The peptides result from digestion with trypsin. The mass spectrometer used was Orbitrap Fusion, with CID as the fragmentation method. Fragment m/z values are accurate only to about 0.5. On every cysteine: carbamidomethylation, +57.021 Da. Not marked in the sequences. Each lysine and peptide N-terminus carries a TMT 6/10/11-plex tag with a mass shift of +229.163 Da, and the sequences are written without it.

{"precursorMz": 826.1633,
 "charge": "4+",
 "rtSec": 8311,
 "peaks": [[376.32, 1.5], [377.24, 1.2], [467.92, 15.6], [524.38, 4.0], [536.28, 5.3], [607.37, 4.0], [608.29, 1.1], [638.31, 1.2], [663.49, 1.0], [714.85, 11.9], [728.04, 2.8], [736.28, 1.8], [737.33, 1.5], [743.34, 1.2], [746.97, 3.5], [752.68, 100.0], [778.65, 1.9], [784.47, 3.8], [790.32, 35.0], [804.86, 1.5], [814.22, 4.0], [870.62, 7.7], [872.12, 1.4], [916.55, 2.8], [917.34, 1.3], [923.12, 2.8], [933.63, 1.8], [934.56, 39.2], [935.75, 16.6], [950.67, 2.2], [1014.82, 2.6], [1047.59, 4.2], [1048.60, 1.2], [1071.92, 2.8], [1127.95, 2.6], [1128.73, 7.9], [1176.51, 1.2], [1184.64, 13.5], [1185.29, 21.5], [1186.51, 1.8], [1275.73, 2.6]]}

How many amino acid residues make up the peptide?
The peptide is 25 residues long.

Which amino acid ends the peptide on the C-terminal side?
It is lysine (K).

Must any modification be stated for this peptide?
None to report.

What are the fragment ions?
536.28,y2 +CK
607.37,y3 +A
934.56,y6 +PTE
467.92,y6++
1047.59,y7 +L
524.38,y7++
728.04,b11++
814.22,b13++ +TA
870.62,b14++ +L
950.67,b15++ +C
1014.82,b16++ +Q
1127.95,b18++ +NL
1184.64,b19++ +L
916.55,y6-H2O
608.29,y3 isotope
935.75,y6 isotope
1048.60,y7 isotope

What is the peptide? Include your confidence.
EDAEMIAHQAETALCQNLLPTEACK [almost certain, 99%]